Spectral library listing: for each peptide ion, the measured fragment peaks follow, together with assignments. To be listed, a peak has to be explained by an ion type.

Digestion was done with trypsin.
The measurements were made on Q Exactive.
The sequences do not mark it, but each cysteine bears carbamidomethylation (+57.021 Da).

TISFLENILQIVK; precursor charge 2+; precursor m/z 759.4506
[
m/z 187.144, ab 100, label a2
m/z 1303.764, ab 30, label y11
m/z 215.139, ab 27, label b2
m/z 600.408, ab 24, label y5
m/z 120.081, ab 23, label immonium F
m/z 207.113, ab 19, label internal SF-CO
m/z 147.112, ab 18, label y1
m/z 956.572, ab 18, label y8
m/z 284.160, ab 16, label b3-H2O
m/z 242.150, ab 13, label internal LQ
m/z 235.108, ab 12, label internal SF
m/z 1069.653, ab 9, label y9
m/z 357.178, ab 9, label internal LEN
m/z 246.181, ab 8, label y2
m/z 130.086, ab 8, label y1-NH3
m/z 129.102, ab 8, label y1-H2O
m/z 827.534, ab 7, label y7
m/z 487.324, ab 6, label y4
m/z 243.134, ab 6, label internal LE
m/z 359.267, ab 5, label y3
m/z 355.235, ab 5, label internal ILQ
m/z 341.217, ab 4, label internal NIL
m/z 227.175, ab 3, label internal IL
m/z 201.123, ab 3, label internal IS
m/z 213.161, ab 3, label internal IV
]
Est. probability: 99%

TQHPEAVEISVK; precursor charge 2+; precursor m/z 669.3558
[
m/z 971.542, ab 100, label y9
m/z 110.072, ab 60, label immonium H
m/z 367.172, ab 34, label b3
m/z 1108.602, ab 21, label y10
m/z 892.417, ab 14, label b8
m/z 147.113, ab 14, label y1
m/z 349.163, ab 13, label b3-H2O
m/z 130.086, ab 13, label y1-NH3
m/z 545.800, ab 12, label y10-H2O++
m/z 129.102, ab 11, label y1-H2O
m/z 526.252, ab 11, label internal PEAVE
m/z 639.339, ab 9, label internal PEAVEI
m/z 446.298, ab 7, label y4
m/z 745.446, ab 6, label y7
m/z 1074.524, ab 5, label b10-H2O
m/z 235.119, ab 5, label internal HP
m/z 1005.499, ab 5, label b9
m/z 763.375, ab 5, label b7
m/z 874.487, ab 5, label y8
m/z 333.213, ab 5, label y3
m/z 397.208, ab 4, label internal PEAV
m/z 246.182, ab 4, label y2
m/z 298.140, ab 4, label internal PEA
m/z 575.341, ab 3, label y5
m/z 486.274, ab 3, label y9++
m/z 227.103, ab 3, label internal PE
m/z 230.114, ab 3, label b2
m/z 664.307, ab 3, label b6
m/z 213.088, ab 2, label b2-NH3
m/z 243.134, ab 2, label internal EI
]
Est. probability: 99%